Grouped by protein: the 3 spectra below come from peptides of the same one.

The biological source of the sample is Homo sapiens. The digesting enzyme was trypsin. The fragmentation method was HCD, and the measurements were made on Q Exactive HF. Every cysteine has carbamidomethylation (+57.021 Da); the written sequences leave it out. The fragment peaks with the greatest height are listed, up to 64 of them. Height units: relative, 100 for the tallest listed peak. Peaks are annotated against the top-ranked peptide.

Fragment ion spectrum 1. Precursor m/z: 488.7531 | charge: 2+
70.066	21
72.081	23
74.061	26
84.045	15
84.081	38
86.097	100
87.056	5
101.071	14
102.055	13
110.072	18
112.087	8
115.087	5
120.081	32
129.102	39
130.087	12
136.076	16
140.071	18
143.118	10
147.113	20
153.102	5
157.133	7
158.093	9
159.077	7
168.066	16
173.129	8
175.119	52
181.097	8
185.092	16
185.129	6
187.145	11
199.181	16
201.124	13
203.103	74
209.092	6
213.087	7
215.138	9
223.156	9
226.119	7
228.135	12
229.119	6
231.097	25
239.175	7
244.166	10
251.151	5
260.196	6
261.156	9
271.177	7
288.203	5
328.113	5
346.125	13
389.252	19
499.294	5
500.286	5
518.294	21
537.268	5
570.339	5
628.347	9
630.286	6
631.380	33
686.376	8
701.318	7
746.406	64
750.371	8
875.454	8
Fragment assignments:
74.06,a1
84.05,Imm-E-H2O
86.10,Imm-L/I
102.06,Imm-E
112.09,Imm-R-NH3
158.09,y1-NH3
175.12,y1
187.15,internal TI-CO
201.12,internal DL-CO
203.10,a2
213.09,b2-H2O
215.14,internal TI
229.12,internal DL
231.10,b2
271.18,y2-NH3
288.20,y2
328.11,b3-H2O
346.13,b3
389.25,y3
500.29,y4-H2O
518.29,y4
631.38,y5
746.41,y6
875.45,y7
Best hit: TEDLETIR - secure, 99%

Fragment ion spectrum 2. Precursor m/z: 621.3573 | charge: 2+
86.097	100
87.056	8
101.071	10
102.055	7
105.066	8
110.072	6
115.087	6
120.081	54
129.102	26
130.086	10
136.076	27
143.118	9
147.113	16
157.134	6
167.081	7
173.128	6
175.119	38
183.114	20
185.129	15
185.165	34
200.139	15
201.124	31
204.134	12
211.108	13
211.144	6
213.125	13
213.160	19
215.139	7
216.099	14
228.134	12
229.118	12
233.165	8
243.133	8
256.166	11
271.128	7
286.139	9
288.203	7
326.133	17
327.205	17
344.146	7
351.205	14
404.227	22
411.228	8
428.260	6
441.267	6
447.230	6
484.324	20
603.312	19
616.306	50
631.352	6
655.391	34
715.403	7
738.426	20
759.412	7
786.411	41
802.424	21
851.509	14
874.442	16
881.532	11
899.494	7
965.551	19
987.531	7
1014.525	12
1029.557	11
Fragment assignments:
86.10,Imm-L/I
87.06,Imm-N
175.12,y1
185.17,a2
213.16,b2
288.20,y2
327.21,b3
484.32,y4
655.39,y6
738.43,y7-CH4SO
802.42,y7
851.51,y8-CH4SO
965.55,y9-CH4SO
1029.56,y9
Best hit: VLNLM[Oxidation]GNPVIR - secure, 99%

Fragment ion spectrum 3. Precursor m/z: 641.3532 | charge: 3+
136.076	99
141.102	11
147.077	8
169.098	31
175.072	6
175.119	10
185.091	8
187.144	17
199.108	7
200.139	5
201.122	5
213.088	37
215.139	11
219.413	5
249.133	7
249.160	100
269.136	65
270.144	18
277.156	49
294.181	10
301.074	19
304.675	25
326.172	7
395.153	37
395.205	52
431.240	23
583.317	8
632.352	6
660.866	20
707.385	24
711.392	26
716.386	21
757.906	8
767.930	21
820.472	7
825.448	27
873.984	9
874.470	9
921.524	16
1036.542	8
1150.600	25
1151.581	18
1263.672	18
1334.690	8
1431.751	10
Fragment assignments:
136.08,Imm-Y
141.10,internal PA-CO
169.10,internal PA
187.14,internal IT-CO
199.11,internal TP
215.14,internal IT
249.16,a2
270.14,internal TPA
277.16,b2
294.18,y2
431.24,y3
632.35,y10^2
707.39,y5
716.39,y12^2
757.91,y13-H2O^2
820.47,y6
921.52,y7
1036.54,y8
1150.60,y9
1263.67,y10
1334.69,y11
1431.75,y12
Best hit: LYITPALNDTLYLHFK - secure, 99%

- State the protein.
  Dynein axonemal assembly factor 1 (DNAAF1, Q8NEP3).

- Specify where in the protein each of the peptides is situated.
  LYITPALNDTLYLHFK (102-117), VLNLMGNPVIR (249-259), TEDLETIR (531-538).

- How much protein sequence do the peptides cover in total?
  The sequence coverage is 35 of 725 residues, equal to 5%.